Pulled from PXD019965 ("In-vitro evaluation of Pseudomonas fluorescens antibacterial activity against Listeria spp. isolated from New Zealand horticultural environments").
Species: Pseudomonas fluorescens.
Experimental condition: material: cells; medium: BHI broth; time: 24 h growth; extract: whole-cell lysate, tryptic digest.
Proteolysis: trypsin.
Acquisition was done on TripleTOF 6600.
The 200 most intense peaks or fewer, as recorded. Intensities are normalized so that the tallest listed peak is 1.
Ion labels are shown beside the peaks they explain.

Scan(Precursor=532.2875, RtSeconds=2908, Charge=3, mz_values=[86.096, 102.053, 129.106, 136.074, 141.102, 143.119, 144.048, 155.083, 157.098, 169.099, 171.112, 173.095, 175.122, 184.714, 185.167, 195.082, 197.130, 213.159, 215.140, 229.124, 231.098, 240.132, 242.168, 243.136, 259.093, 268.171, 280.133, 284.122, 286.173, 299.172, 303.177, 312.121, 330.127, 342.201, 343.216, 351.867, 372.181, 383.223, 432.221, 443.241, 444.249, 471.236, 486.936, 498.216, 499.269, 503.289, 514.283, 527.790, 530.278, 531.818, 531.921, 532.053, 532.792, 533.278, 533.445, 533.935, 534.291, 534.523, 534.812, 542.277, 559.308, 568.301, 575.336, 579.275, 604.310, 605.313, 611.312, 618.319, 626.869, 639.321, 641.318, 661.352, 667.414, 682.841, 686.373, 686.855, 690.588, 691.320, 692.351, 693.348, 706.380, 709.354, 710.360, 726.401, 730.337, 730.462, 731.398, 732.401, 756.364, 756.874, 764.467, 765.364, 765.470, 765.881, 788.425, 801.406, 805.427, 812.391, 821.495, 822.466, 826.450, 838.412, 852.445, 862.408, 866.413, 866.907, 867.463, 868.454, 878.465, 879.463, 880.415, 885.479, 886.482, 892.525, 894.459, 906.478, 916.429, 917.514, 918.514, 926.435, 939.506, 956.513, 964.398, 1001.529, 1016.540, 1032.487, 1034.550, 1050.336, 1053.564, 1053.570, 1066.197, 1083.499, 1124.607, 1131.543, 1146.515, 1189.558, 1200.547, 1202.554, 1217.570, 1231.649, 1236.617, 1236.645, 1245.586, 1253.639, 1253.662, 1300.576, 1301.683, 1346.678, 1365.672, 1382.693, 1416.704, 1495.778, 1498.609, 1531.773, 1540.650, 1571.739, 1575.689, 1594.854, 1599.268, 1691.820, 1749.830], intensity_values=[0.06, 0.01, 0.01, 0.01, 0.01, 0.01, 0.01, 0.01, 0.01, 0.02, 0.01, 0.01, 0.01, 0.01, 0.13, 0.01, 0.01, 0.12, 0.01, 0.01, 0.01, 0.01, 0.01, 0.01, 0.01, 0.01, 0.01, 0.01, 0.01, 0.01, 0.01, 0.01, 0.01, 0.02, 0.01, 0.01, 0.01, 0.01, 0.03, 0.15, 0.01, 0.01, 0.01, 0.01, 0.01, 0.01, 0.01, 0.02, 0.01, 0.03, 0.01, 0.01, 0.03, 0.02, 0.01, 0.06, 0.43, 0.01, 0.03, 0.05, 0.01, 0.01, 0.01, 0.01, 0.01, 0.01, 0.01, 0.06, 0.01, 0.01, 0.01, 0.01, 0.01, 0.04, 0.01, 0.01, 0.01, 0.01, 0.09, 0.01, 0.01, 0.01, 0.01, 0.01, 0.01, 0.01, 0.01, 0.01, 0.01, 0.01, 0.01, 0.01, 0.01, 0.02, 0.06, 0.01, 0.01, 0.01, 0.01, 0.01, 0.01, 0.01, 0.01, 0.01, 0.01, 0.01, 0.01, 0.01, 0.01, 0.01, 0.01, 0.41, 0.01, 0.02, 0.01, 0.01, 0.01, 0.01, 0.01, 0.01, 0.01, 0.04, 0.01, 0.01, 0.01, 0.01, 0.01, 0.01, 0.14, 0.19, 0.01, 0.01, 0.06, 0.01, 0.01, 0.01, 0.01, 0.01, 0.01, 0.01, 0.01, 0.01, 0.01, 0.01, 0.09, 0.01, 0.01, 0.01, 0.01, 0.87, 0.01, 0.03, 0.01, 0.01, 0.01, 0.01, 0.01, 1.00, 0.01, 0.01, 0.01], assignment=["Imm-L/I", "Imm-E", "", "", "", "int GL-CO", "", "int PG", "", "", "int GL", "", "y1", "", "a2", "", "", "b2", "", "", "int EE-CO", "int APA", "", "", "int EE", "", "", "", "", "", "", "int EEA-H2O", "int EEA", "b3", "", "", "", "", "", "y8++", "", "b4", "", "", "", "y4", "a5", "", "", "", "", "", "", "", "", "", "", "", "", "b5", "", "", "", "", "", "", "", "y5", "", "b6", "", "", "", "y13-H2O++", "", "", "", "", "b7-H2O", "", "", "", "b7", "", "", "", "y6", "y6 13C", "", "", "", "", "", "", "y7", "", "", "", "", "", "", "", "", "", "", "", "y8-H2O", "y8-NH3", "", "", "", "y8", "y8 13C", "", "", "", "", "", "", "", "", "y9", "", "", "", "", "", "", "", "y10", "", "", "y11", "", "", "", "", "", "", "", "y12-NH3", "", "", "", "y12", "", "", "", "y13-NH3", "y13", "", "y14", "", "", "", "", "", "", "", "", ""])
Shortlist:
- VLEEAPAPGLDEKAR (tentative, 40%)
- VLEEAPAPGIDEKAR (tentative, 40%)
- VIEEAPAPGIDEKAR (doubtful, 15%)
Measured neutral mass: 1593.841 Da